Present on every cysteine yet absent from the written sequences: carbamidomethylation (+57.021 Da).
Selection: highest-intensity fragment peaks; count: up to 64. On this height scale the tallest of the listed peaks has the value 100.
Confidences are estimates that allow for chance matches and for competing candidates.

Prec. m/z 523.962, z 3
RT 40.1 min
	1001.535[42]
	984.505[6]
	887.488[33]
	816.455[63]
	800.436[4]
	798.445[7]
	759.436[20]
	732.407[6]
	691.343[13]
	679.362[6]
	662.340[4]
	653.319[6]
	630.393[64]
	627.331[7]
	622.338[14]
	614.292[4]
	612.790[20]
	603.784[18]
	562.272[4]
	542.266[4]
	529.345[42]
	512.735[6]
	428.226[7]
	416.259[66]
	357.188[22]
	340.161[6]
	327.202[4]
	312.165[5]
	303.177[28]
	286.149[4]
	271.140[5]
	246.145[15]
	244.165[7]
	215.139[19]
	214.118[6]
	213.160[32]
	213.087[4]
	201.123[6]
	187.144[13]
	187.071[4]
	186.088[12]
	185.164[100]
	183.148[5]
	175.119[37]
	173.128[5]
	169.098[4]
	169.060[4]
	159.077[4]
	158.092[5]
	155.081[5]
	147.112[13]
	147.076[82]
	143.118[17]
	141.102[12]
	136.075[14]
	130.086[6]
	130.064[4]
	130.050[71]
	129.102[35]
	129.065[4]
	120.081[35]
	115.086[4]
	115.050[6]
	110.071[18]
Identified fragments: y1 +R at 175.119, y2 +Q at 303.177, y3 +L at 416.259, y4 +L at 529.345, y5 +T at 630.393, y6 +E at 759.436, y7 +G at 816.455, y8 +A at 887.488, y9 +N at 1001.535, y10^2 +K[+114.0429] at 622.338, y11^2 +N at 679.362, b2 +IV at 213.160, b3 +N at 327.202, y1-NH3 at 158.092, y2-NH3 at 286.149, y7-H2O at 798.445, y9-NH3 at 984.505, a2 at 185.164, internal AG at 129.065, internal GE-CO at 159.077, internal GE-H2O at 169.060, internal NA at 186.088, internal GE at 187.071, internal TL-CO at 187.144, internal VN at 214.118, internal TL at 215.139, internal NK[+114.0429] at 357.188, internal K[+114.0429]NA at 428.226, internal NK[+114.0429]NA at 542.266
Proposed peptide: IVNK[+114.0429]NAGETLLQR
Estimated confidence: 0.99
Alternative assignments: none in contention
PTMs: a diglycine remnant of ubiquitin on K4
Elemental formula: C66H116N22O22
Theoretical neutral mass: 1568.8635 Da
Observed mass: 1568.864 Da
Residues whose order the peaks leave open: I1-V2

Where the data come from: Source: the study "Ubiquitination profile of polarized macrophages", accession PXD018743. The analysed material came from Mus musculus. Recorded for this sample: material: macrophages; treatment: vehicle (PBS); extract: K-ε-GG ubiquitin remnant peptide enrichment. The protein sample was treated with trypsin for digestion. Fragment spectra were generated by HCD and measured on Q Exactive.